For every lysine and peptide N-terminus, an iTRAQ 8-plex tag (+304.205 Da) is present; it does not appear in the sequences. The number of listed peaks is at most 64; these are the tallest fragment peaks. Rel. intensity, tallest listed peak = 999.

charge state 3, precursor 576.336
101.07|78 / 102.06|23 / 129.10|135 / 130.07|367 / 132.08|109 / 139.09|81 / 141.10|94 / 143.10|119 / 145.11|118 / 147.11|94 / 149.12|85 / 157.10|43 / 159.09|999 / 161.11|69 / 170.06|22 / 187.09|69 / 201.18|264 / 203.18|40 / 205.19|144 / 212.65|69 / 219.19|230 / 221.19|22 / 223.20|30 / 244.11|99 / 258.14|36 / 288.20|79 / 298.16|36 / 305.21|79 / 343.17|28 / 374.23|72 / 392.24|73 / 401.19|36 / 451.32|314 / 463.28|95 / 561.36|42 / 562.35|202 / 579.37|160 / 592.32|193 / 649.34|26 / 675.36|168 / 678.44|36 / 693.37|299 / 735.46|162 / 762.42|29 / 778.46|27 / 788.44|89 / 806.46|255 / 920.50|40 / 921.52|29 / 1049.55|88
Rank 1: SAETLWGVQK, probability 99%
Mods: only the fixed ones
Chemical formula: C64[13C]14H127N19[15N]2O22
Calculated mass: 1725.9875 Da
Share of listed intensity explained: 60%
Bond coverage: 9 of 9
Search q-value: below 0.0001
Protein match: L-lactate dehydrogenase (A0A3Q1FSK0)
Location: 319-328
Order taken from the database: none
Fragment matches: 451.32 (y1+), 579.37 (y2+), 678.44 (y3+), 735.46 (y4+), 392.24 (b1+), 463.28 (b2+), 592.32 (b3+), 693.37 (b4+), 806.46 (b5+), 1049.55 (b7+), 562.35 (y2-NH3+), 675.36 (b4-H2O+), 788.44 (b5-H2O+), 778.46 (a5+), 129.10 (int(GV-CO)), 157.10 (int(GV)), 244.11 (int(WG)), 343.17 (int(WGV)), 101.07 (imm. Q), 102.06 (imm. E), 159.09 (imm. W), 305.21 (whole tag)

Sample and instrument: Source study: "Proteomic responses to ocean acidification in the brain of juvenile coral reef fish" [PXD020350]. The sample was obtained from Acanthochromis polyacanthus. Sample conditions: material: whole brain; time: juvenile, 5 weeks old; extract: protein, tryptic peptides, SCX fractionated; mixed channels: control and elevated CO2 (short-term, long-term, inter-generational) for sensitive and tolerant parental phenotypes. Proteins were subjected to digestion with trypsin. Measured on Q Exactive HF.